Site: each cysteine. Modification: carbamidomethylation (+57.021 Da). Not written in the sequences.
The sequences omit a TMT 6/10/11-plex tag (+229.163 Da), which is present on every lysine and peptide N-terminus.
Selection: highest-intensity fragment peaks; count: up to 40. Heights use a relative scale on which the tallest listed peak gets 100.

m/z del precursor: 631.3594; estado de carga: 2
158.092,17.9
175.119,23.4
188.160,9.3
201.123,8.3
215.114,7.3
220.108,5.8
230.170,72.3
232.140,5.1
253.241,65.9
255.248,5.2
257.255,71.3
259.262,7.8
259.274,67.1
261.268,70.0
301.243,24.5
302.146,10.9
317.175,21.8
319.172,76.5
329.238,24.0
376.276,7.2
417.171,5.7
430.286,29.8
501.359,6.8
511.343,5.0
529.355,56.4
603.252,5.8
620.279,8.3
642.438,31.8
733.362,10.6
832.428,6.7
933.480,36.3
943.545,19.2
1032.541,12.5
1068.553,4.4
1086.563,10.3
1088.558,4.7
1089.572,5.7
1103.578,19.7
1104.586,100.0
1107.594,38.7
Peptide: VTVIWDSGR (very high, 99%)
Calculated monoisotopic mass: 1260.7029 Da
Precursor error: +1.0 ppm
Intensity explained: 48%
Bond coverage: 7 of 8
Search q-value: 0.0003
Precursor neutral mass: 1260.704 Da
Ion assignments: 175.119 y1, 232.140 y2, 319.172 y3, 620.279 y5, 733.362 y6, 832.428 y7, 933.480 y8, 329.238 b1, 430.286 b2, 529.355 b3, 642.438 b4, 943.545 b6, 158.092 y1-NH3, 215.114 y2-NH3, 302.146 y3-NH3, 417.171 y4-NH3, 603.252 y5-NH3, 511.343 b3-H2O, 301.243 a1, 501.359 a3, 201.123 internal-TV, 230.170 tag ion

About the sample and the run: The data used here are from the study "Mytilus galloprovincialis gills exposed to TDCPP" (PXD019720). Sample organism: Mytilus galloprovincialis. Sample conditions: run type: fraction series; material: gills; mixed conditions: control, solvent control (acetone) and TDCPP 10 µg/L at 7 and 28 days; extract: high pH reversed-phase peptide fraction; fraction: fraction 6. Cleaved with trypsin. Spectrometer: LTQ Orbitrap Elite.